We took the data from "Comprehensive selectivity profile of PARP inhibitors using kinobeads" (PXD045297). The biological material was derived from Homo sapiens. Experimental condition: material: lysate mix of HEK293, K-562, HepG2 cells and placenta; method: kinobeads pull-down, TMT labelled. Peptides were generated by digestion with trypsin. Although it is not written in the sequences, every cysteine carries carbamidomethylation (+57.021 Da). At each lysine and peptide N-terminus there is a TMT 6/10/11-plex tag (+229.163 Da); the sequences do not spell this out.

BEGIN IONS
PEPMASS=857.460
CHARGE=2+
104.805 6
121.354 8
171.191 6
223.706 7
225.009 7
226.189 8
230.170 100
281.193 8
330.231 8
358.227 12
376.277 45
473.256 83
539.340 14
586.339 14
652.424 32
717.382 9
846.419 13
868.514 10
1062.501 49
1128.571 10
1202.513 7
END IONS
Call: QDLMETDLYK
Probability correct: 99%
Other possibilities: nothing close
Elemental formula: C70[13C]8H126N14[15N]2O24S
Matched intensity: 85%
Precursor neutral mass: 1712.905 Da
Cleavage: one end was not made by the enzyme
Order not shown by the fragments: T6-D7
Fragment annotation:
  376.28 y1
  539.34 y2
  652.42 y3
  1128.57 y7
  358.23 b1
  473.26 b2
  586.34 b3
  717.38 b4
  846.42 b5
  1062.50 b7
  330.23 a1
  230.17 tag ion